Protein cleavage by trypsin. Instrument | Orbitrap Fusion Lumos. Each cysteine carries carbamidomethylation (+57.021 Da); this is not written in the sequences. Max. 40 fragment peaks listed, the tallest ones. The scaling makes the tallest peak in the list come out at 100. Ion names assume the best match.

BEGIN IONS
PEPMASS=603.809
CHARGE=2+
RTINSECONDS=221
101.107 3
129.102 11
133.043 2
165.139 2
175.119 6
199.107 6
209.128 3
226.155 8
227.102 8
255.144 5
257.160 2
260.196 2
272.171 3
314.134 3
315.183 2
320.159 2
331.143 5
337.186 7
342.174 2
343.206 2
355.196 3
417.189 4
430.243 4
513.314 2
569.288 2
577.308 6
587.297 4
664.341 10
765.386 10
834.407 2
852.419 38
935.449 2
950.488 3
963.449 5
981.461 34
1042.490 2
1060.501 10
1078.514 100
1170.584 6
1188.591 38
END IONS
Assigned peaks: 101.107: a1, 175.119: y1, 199.107: int PE-28, 209.128: b2-17, 226.155: b2, 227.102: int PE, 255.144: y2-17, 272.171: y2, 314.134: int PES, 337.186: b3-18, 343.206: y3, 355.196: b3, 430.243: y4, 577.308: y5, 664.341: y6, 765.386: y7, 834.407: y8-18, 852.419: y8, 935.449: b9, 963.449: y9-18, 981.461: y9, 1060.501: y10-18, 1078.514: y10
Peptide matches:
#1 KPESTSFSAPR [confident, 99%]
Theoretical neutral mass: 1205.6041 Da
Backbone bonds with an ion: 10 of 10
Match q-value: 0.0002
Measured neutral mass: 1205.603 Da